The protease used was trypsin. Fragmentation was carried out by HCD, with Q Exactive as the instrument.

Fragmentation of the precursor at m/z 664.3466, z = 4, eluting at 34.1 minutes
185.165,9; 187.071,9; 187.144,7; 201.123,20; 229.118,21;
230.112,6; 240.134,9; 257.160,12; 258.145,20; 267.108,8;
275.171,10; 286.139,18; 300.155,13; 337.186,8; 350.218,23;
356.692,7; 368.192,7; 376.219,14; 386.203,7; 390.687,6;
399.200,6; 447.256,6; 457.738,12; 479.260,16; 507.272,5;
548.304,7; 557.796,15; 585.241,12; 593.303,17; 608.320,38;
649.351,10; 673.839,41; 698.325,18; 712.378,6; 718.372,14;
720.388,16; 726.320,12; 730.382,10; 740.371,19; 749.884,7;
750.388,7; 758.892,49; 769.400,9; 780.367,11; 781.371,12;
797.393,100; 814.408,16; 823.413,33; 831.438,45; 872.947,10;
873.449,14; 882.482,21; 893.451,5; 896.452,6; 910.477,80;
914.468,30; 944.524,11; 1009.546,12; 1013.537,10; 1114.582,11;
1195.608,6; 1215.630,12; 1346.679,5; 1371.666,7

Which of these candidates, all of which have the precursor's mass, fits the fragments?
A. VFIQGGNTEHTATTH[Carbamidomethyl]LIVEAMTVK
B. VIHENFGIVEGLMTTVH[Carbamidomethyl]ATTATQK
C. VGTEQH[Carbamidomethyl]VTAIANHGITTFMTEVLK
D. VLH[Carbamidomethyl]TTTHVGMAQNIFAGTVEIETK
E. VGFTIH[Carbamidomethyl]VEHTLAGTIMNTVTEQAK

B (VIHENFGIVEGLMTTVH[Carbamidomethyl]ATTATQK). A count of matched b and y ions gives 0 for A, 30 for B, 4 for C, 0 for D and 2 for E.

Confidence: probable, 90%
Explained peaks:
275.17,y2
376.22,y3
447.26,y4
548.30,y5
649.35,y6
720.39,y7
914.47,y8
457.74,y8++
1013.54,y9
507.27,y9++
1114.58,y10
557.80,y10++
1215.63,y11
608.32,y11++
1346.68,y12
673.84,y12++
730.38,y13++
758.89,y14++
823.41,y15++
872.95,y16++
350.22,b3
479.26,b4
240.13,b4++
593.30,b5
740.37,b6
797.39,b7
399.20,b7++
910.48,b8
1009.55,b9
1195.61,b11
257.16,y2-H2O
258.15,y2-NH3
896.45,y8-H2O
749.88,y14-H2O++
814.41,y15-H2O++
780.37,b7-NH3
390.69,b7-NH3++
893.45,b8-NH3
185.17,a2
712.38,a6
769.40,a7
882.48,a8
187.07,internal EG
201.12,internal TV
229.12,internal VE
230.11,internal TQ
267.11,internal HE
286.14,internal VEG
300.16,internal EGL
750.39,y14-H2O++ 13C
873.45,y16++ 13C